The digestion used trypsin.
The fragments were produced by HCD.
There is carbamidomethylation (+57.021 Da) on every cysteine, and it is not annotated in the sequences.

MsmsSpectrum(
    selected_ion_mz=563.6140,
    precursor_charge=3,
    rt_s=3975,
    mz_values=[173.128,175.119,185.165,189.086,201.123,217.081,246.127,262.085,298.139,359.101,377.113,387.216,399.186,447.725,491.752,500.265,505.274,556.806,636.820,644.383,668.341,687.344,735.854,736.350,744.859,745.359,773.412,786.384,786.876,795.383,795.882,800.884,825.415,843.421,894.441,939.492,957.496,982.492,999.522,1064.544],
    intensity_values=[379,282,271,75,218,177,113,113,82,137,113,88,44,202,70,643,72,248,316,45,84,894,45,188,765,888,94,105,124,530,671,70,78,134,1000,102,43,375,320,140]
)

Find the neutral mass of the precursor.
1687.820 Da, from (m/z − 1.00728) × 3.

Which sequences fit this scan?
VTDTCIPEEEAIRR (prob. 0.99)

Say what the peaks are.
y11++ at 687.344, y12++ 13C at 745.359, y12++ at 744.859, y13++ 13C at 795.882, y8++ at 500.265, y13++ at 795.383, a2 at 173.128, y8-NH3 at 982.492, y8 at 999.522, y10++ at 636.820, y1 at 175.119, y9++ at 556.806, b2 at 201.123, y12-NH3++ at 736.350, internal-TD at 217.081, internal-DTC-H2O at 359.101, y13-NH3++ at 786.876, internal-TC at 262.085, internal-DTC at 377.113, y13-H2O++ at 786.384, y6++ at 387.216, b3-H2O at 298.139, internal-TD-CO at 189.086, y8-NH3++ at 491.752, y5 at 644.383, y12-H2O++ at 735.854, b4-H2O at 399.186

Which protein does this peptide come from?
Deoxyhypusine synthase (B9G79_07475, A0A1Z3N7H5, Bdellovibrio bacteriovorus), residues 111 to 124; number of other genes with the same peptide: 1.

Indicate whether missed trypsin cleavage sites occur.
The chain stayed uncut after R13, which makes 1.

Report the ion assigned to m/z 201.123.
Peak m/z 201.123 -> b2: the first 2 residues (VT), charge 1+.